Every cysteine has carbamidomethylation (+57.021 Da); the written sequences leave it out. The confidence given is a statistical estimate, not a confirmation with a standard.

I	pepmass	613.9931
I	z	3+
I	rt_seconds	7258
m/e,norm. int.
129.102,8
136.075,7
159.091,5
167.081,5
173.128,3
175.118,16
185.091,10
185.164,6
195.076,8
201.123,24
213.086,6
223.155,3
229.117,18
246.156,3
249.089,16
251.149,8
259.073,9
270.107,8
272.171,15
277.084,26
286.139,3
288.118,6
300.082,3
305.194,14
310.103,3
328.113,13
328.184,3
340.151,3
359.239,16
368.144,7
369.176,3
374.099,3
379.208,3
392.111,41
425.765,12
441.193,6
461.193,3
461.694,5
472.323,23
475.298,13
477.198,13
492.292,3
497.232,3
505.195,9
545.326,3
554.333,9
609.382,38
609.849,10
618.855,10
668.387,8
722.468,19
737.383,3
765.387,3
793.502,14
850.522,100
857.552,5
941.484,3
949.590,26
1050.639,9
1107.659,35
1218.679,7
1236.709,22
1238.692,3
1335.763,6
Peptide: M(ox)EDIVEGTVGALHILAR [99%]
Modified residues: oxidation on M1 | Molecular formula: C79H134N22O26S | Calculated mass: 1838.9560 Da | Precursor mass error: +0.8 ppm | Backbone bonds with an ion: 15 of 16 | Order taken from the database: M1-E2
Ions assigned: 850.522 is y8; 392.111 is b3; 609.382 is y5; 1107.659 is y11; 949.590 is y9; 277.084 is b2; 201.123 is internal TV; 472.323 is y4; 1236.709 is y12; 722.468 is y6; 229.117 is internal DI; 359.239 is y3; 249.089 is a2; 175.118 is y1; 793.502 is y7; 305.194 is y5^2+; 328.113 is b3-64; 477.198 is a4; 475.298 is y9^2+; 425.765 is y8^2+; 609.849 is y12-18^2+; 618.855 is y12^2+; 259.073 is b2-18; 554.333 is y11^2+; 1050.639 is y10; 505.195 is b4; 251.149 is internal LH; 668.387 is y13^2+; 270.107 is internal EGT-18; 213.086 is b2-64; 1335.763 is y13; 288.118 is internal EGT; 441.193 is b4-64; 223.155 is internal LH-28; 246.156 is y2; 328.184 is internal DIV; 173.128 is internal TV-28; 379.208 is internal GALH; 374.099 is b3-18; 286.139 is internal VEG; 545.326 is y11-18^2+

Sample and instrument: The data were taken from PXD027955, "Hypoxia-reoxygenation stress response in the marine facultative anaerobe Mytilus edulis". The specimen is from Mytilus edulis. Conditions of this sample: material: digestive gland mitochondria; extract: phosphoprotein enrichment; treatment: normoxic control. enzyme=trypsin. The experiment used Q Exactive as its mass spectrometer.